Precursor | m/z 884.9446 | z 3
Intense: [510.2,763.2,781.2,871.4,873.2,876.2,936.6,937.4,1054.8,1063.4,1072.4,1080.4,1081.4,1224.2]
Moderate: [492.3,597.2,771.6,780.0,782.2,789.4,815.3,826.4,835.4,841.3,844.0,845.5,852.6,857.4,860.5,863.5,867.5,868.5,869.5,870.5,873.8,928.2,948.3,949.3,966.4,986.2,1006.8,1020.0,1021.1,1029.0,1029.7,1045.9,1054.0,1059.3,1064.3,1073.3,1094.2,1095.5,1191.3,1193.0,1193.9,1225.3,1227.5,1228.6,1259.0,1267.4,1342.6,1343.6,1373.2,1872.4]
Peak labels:
510.2,y5
597.2,y6
780.0,b14++ or y14-H2O++
781.2,y8
782.2,y8 isotope
835.4,b15-H2O++
844.0,b15++
936.6,b17++
948.3,y10-H2O
966.4,y10
1020.0,b10 or b19-H2O++
1029.0,b19++
1059.3,b11-H2O
1063.4,b20-H2O++
1072.4,b20++
1094.2,y11
1193.0,b23++
1224.2,b12
1225.3,b12 isotope
1267.4,b24++
1373.2,b13
1872.4,b17
Putative peptide: GDGSM(+15.99)GNC(+45.99)C(+45.99)SGFC(+45.99)WQANPSSPGSC(+45.99)T, probability 90%
Formula: C100H149N29O38S9 | Calculated mass: 2651.8105 Da | Error: +0.6 ppm | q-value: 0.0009 | Observed mass: 2651.812 Da

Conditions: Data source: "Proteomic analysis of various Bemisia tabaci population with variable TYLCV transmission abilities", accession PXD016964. Source species: Bemisia tabaci. Adults ground in liquid nitrogen, TCA-acetone precipitation, urea solubilisation, DTT reduction, MMTS blocking, trypsin digestion, SPE desalting; nanoLC C18 on LTQ Orbitrap Velos, top-10 DDA, triplicate injections with blanks. Sample details: material: whole adult insects; medium: cotton seedlings. Digestion of the proteins employed trypsin. The spectra were recorded on LTQ Orbitrap Velos. Fragments were measured at unit resolution, so match them within 0.5 m/z.